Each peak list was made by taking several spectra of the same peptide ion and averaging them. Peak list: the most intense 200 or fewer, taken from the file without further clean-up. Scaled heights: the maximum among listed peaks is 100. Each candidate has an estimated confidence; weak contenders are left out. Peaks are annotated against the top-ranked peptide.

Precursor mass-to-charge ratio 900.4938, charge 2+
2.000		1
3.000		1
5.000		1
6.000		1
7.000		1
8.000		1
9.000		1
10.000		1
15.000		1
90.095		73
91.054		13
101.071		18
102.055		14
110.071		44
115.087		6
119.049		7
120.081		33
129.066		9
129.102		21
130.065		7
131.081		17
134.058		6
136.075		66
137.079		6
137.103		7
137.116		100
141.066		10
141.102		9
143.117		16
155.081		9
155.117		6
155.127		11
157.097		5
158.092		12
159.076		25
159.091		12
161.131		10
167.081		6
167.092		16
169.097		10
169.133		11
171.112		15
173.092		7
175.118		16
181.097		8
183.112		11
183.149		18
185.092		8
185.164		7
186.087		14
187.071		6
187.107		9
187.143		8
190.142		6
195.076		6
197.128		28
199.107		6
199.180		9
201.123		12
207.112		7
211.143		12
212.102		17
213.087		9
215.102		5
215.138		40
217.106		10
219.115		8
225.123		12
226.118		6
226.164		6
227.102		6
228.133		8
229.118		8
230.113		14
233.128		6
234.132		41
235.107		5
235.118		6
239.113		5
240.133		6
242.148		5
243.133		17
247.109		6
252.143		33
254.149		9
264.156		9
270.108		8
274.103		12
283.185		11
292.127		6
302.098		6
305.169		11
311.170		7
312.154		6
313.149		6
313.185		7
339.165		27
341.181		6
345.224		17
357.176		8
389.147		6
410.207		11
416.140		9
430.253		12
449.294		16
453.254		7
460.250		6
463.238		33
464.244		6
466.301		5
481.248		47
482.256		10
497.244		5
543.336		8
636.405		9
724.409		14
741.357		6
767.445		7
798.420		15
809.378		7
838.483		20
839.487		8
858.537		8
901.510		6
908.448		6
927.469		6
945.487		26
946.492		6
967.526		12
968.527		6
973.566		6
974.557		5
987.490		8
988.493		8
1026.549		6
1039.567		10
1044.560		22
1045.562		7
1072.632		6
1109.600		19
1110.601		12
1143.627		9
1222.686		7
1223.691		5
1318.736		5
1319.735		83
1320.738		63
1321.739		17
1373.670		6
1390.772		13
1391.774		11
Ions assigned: {"466.301": "y4", "636.405": "y6 +GI", "767.445": "y7 +M", "838.483": "y8 +A", "967.526": "y9 +E", "1109.600": "y11 +AA", "1222.686": "y12 +L", "1319.735": "y13 +P", "1390.772": "y14 +A", "159.076": "b2 +SA", "274.103": "b3 +D", "410.207": "b4 +K[+8.0142]", "481.248": "b5 +A", "141.066": "b2-H2O", "463.238": "b5-H2O", "131.081": "a2", "453.254": "a5", "389.147": "EAMG internal", "482.256": "PLAAE internal", "102.055": "immonium E", "464.244": "b5-H2O M+1", "839.487": "y8 M+1", "968.527": "y9 M+1", "1110.601": "y11 M+1", "1223.691": "y12 M+1", "1320.738": "y13 M+1", "1321.739": "y13 M+2", "1391.774": "y14 M+1"}
Ranking:
  SADK[+8.0142]APLAAEAMGIIAPR[+10.0083] | secure
Molecular formula: C65[13C]12H132N16[15N]6O24S; Calculated mass: 1798.9730 Da; Protein's organism: Escherichia coli

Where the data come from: Sample: Escherichia coli. Dissociation method: HCD.